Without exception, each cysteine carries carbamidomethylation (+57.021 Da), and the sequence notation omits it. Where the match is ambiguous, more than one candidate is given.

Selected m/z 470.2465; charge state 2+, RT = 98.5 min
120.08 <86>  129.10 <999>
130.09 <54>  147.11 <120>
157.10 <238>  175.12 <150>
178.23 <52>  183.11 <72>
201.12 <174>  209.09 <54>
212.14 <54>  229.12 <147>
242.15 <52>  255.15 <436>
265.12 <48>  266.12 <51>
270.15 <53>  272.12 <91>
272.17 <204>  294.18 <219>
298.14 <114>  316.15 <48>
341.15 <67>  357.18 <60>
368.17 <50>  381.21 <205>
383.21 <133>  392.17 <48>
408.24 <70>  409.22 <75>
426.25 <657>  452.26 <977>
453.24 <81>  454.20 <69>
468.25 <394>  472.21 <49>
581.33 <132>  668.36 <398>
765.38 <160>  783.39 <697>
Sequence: (+43.01)-IDSLSSFK
Confidence: probable, 85%
Competing matches: n/a
Modified residues: carbamylation on the N-terminus | Formula: C41H66N10O15 | Calculated monoisotopic mass: 938.4709 Da | Matched intensity: 54% | From protein: Collagen alpha-2(VI) chain (COL6A2, P12110) | Organism: Homo sapiens | Observed mass: 938.478 Da
Assignments:
| m/z | ion |
|---|---|
| 120.08 | immonium F |
| 129.10 | a1 |
| 130.09 | y1-NH3 |
| 147.11 | y1 |
| 157.10 | b1 |
| 183.11 | int SL-H2O |
| 201.12 | int SL |
| 272.12 | b2 |
| 294.18 | y2 |
| 298.14 | int DSL-H2O |
| 316.15 | int DSL |
| 341.15 | b3-H2O |
| 381.21 | y3 |
| 468.25 | y4 |
| 581.33 | y5 |
| 668.36 | y6 |
| 765.38 | y7-H2O |
| 783.39 | y7 |

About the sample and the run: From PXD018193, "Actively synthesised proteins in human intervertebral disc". Species: Homo sapiens. Sample details: material: annulus fibrosus; clinical group: adolescent idiopathic scoliosis (young, non-degenerated); treatment: ex vivo explant culture with heavy arginine and lysine in hypoxia (1% oxygen); time: 7 days; medium: arginine- and lysine-free alpha-MEM with 10% dialysed FBS, Arg6 and Lys4. The protease used was trypsin. Run on Orbitrap Fusion Lumos, fragmented with HCD.